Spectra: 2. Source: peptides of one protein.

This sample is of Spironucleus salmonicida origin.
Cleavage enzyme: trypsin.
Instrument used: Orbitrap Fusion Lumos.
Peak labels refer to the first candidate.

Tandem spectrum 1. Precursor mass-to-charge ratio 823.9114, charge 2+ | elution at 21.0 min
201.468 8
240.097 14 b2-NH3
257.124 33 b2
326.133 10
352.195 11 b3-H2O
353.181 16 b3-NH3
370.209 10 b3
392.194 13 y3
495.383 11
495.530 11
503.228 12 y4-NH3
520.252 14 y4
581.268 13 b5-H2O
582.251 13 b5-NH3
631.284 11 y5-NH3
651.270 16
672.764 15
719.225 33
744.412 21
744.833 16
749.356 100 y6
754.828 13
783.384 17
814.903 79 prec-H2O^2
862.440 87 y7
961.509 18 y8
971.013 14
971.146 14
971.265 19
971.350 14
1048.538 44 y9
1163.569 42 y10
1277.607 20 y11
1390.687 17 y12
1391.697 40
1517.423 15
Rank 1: QQLNDSVITQQNMK, probability 0.99

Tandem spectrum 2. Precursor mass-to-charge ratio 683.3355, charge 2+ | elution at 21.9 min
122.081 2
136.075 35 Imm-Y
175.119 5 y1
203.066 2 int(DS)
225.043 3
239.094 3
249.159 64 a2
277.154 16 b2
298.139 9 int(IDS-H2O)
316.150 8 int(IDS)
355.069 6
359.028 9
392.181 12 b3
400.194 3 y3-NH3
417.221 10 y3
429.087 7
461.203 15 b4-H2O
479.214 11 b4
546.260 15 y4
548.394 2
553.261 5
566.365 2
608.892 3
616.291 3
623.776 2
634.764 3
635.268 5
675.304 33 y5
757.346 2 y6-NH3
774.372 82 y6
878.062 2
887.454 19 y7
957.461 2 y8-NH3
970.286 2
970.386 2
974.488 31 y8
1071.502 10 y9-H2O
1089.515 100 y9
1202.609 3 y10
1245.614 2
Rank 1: YIDSIVEENQR, probability 0.99

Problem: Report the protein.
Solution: Uncharacterized protein (SS50377_16282, V6LT55).

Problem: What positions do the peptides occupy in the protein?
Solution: YIDSIVEENQR (291-301), QQLNDSVITQQNMK (304-317).

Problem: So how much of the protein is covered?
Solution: 7% of the sequence (25 out of 358 residues).